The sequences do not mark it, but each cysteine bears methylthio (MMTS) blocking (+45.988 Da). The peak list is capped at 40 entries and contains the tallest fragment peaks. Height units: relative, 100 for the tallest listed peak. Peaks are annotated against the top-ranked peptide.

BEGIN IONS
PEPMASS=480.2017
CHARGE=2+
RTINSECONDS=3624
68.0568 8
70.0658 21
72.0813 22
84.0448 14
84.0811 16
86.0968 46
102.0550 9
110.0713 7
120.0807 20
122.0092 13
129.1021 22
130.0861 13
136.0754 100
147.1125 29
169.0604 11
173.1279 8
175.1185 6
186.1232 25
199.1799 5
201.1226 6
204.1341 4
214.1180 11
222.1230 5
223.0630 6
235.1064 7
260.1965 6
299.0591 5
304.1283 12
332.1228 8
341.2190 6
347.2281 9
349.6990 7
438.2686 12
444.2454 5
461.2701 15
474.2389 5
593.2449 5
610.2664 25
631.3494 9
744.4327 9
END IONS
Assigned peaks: y1 +K = 147.1125; y2 +L = 260.1965; y3 +S = 347.2281; y4 +N = 461.2701; y5 +C = 610.2664; y1-H2O = 129.1021; y1-NH3 = 130.0861; y4-NH3 = 444.2454; y5-NH3 = 593.2449; b2-H2O = 169.0604; b3-H2O = 332.1228; a1 = 102.0550; internal SL-CO = 173.1279; internal SL = 201.1226; E-H2O immonium = 84.0448; K-NH3 immonium = 84.0811; L/I immonium = 86.0968; Y immonium = 136.0754
Rank 1: EGYCNSLK
Confidence: 99%
Modifications: only the fixed ones | Bonds covered: 5 of 7 | From protein: Cytochrome c oxidase assembly factor 5 (COA5, Q86WW8) | Location: 44-51 | Order taken from the database: E1-Y3

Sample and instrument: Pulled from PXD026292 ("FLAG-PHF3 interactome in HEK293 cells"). Organism(s): Homo sapiens. Recorded for this sample: strain: HEK293T; material: cells (anti-FLAG immunoprecipitate); time: 48 h after transfection; extract: glycine eluate, trypsin digest. enzyme=trypsin. Mass spectrometer Q Exactive, fragmentation HCD.